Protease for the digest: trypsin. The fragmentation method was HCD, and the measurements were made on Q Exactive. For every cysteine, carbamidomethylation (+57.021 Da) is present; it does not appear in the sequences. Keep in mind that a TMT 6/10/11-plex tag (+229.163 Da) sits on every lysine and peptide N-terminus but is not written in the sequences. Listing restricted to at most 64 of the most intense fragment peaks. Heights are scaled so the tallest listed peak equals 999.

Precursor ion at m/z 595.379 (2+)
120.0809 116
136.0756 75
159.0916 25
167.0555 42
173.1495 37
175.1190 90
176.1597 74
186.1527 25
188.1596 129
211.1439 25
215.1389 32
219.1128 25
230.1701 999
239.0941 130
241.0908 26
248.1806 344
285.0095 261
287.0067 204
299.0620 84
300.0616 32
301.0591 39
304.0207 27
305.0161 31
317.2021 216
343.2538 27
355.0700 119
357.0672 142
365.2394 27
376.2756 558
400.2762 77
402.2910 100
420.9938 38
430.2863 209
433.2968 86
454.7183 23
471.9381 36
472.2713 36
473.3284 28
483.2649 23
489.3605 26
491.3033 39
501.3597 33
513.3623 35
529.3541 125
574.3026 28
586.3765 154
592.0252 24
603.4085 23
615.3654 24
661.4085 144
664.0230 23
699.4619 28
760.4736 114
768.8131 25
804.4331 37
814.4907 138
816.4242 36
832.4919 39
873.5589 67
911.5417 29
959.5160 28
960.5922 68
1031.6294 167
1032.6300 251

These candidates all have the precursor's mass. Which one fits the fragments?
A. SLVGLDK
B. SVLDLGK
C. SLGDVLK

Best fit: A

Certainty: near certain, 99%
Peak labels: 230.17 = tag ion | 317.20 = b1 | 376.28 = y1 | 402.29 = a2 | 430.29 = b2 | 491.30 = y2 | 501.36 = a3 | 529.35 = b3 | 586.38 = b4 | 661.41 = y4 | 699.46 = b5 | 760.47 = y5 | 814.49 = b6 | 873.56 = y6